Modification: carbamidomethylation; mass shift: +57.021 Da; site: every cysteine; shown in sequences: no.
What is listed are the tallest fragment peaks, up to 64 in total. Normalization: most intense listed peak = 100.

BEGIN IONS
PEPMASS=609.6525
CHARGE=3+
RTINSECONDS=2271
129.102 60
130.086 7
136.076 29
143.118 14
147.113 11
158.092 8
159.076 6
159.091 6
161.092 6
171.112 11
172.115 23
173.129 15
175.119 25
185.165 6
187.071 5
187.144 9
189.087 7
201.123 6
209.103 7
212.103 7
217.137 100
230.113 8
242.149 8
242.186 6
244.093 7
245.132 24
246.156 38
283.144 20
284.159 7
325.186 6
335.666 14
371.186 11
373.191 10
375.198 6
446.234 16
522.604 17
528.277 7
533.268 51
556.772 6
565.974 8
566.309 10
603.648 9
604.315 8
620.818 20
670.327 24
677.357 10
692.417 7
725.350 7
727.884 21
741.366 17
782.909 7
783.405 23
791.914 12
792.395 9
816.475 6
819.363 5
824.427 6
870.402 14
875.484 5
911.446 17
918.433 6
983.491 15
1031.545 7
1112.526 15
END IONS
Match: MLQTLKELEAHSAEAR - 0.99
PTMs: none | Chemical formula: C77H131N23O26S | Calculated mass: 1825.9356 Da | Precursor error: +0.0 ppm | Intensity explained: 61% | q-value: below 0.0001 | From protein: Myb-binding protein 1A (MYBBP1A, Q9BQG0) | Position in protein: 576-591 | Species: Homo sapiens | Order not shown by the fragments: none
Matched peaks: 158.092 (y1-NH3), 159.076 (internal SA), 175.119 (y1), 209.103 (internal AH), 212.103 (internal QT-H2O), 217.137 (a2), 230.113 (internal QT), 242.149 (internal LQ), 242.186 (internal LK), 245.132 (b2), 246.156 (y2), 335.666 (y6++), 371.186 (y7++), 373.191 (b3), 375.198 (y3), 446.234 (y4), 528.277 (y14+++), 533.268 (y5), 556.772 (y10++), 565.974 (y15+++), 566.309 (y15+++ isotope), 603.648 (precursor-H2O+++), 620.818 (y11++), 670.327 (y6), 677.357 (y12++), 727.884 (y13++), 741.366 (y7), 782.909 (y14-H2O++), 783.405 (y14-NH3++), 791.914 (y14++), 870.402 (y8), 983.491 (y9), 1112.526 (y10)

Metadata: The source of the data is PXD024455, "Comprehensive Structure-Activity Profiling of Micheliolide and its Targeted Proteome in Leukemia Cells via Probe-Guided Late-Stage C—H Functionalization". Material from Homo sapiens was analysed. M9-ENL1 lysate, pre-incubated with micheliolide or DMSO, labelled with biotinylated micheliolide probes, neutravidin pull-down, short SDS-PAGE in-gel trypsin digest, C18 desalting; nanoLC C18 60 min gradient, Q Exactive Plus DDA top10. The sample: strain: M9-ENL1; material: cell lysate; extract: neutravidin pull-down with biotinylated micheliolide probe. Proteolytic enzyme: trypsin. Acquisition details: instrument Q Exactive Plus, fragmentation HCD.